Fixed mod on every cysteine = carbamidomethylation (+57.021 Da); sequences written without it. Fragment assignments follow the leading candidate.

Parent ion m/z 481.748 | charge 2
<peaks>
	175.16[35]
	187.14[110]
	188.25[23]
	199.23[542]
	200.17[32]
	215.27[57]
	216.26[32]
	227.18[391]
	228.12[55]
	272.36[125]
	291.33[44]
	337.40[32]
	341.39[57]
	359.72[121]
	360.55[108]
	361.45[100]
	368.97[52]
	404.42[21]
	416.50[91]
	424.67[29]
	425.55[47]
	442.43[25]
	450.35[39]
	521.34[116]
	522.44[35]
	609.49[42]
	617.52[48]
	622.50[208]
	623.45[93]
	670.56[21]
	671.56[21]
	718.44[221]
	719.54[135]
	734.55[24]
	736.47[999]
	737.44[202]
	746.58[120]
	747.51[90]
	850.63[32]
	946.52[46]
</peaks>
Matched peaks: 175.16 (y1+); 521.34 (y3+); 622.50 (y4+); 736.47 (y5+); 368.97 (y5++); 227.18 (b2+); 341.39 (b3+); 442.43 (b4+); 718.44 (y5-H2O+); 416.50 (y6-H2O++); 199.23 (a2+); 522.44 (y3+ M+1); 623.45 (y4+ M+1); 719.54 (y5-H2O+ M+1); 737.44 (y5+ M+1)
Rank 1: LLNTCWR [99%]
Molecular formula: C42H67N13O11S
Monoisotopic mass: 961.4804 Da
Explained intensity: 69%
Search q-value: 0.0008
Residues the ladder does not order: C5-W6

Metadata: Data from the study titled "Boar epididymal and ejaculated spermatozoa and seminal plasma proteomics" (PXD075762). This sample is of Sus scrofa domesticus origin. Sample details: strain: Pietrain; material: epididymal spermatozoa; health: mature fertile; fraction: gel band 19; extract: SDS extraction, SDS-PAGE in-gel tryptic digest. The protease here was trypsin. The instrument in this experiment was LTQ Orbitrap Velos; ions were fragmented by CID. Fragment masses are of low resolution, good to about 0.5 m/z.